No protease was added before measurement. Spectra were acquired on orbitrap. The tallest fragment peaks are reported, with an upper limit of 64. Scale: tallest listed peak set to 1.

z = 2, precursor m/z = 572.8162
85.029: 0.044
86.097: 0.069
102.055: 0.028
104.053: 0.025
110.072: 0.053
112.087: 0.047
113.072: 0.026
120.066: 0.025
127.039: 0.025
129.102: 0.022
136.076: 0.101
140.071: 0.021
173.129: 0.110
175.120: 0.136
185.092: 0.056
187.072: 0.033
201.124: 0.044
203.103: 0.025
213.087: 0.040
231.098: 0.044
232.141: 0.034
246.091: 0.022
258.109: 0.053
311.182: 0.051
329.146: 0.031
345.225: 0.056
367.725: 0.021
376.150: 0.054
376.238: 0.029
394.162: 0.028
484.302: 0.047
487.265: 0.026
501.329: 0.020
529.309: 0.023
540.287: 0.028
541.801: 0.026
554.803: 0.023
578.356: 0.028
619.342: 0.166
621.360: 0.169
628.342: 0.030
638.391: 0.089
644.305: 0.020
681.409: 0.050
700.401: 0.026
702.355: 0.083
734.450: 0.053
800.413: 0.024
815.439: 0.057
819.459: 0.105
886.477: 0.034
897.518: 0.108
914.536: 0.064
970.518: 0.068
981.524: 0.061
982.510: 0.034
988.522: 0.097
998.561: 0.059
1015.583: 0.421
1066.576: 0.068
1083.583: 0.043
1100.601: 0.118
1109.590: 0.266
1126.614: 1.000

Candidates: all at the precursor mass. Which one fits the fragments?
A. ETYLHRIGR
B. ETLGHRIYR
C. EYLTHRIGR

Pick A, ETYLHRIGR. The matched b and y ions number 13 for A, 5 for B and 9 for C.

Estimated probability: 0.99
Annotated peaks:
86.097	L/I immonium
102.055	a(1)
110.072	H immonium
112.087	R-NH3 immonium
136.076	Y immonium
175.120	y(1)
203.103	a(2)
213.087	b(2)-H2O
231.098	b(2)
232.141	y(2)
311.182	y(5)-NH3^2+
345.225	y(3)
367.725	y(6)-NH3^2+
376.150	b(3)-H2O
376.238	y(6)^2+
394.162	b(3)
484.302	y(4)-NH3
501.329	y(4)
621.360	y(5)-NH3
638.391	y(5)
644.305	b(5)
734.450	y(6)-NH3
800.413	b(6)
897.518	y(7)-NH3
914.536	y(7)
970.518	b(8)
998.561	y(8)-NH3
1015.583	y(8)